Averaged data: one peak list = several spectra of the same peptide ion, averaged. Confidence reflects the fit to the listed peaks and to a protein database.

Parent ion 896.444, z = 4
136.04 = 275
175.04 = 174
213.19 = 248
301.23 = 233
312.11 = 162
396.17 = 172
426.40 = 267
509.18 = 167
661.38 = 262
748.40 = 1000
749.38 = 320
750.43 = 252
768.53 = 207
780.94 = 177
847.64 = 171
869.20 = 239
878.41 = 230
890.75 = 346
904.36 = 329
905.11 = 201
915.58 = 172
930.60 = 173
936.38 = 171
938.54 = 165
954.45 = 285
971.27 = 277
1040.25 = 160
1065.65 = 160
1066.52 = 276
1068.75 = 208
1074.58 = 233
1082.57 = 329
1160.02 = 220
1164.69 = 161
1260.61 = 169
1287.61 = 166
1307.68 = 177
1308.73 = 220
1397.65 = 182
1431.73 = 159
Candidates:
1. NPALITM[Oxidation]FDRPTFSAGAVYIDPDVNISGTSPSGR: 60%
Peak annotations: 175.04 is y1+, 661.38 is y7+, 748.40 is y8+, 1074.58 is y11+, 396.17 is b4+, 509.18 is b5+, 301.23 is y3-H2O+, 915.58 is y18-H2O++, 1082.57 is b20-H2O++, 904.36 is b8+ or b17++, 136.04 is Imm-Y, 749.38 is y8+ isotope

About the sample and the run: Sample from Escherichia coli. Fragmentation type: HCD. MS2 resolution: low (0.5 m/z tolerance).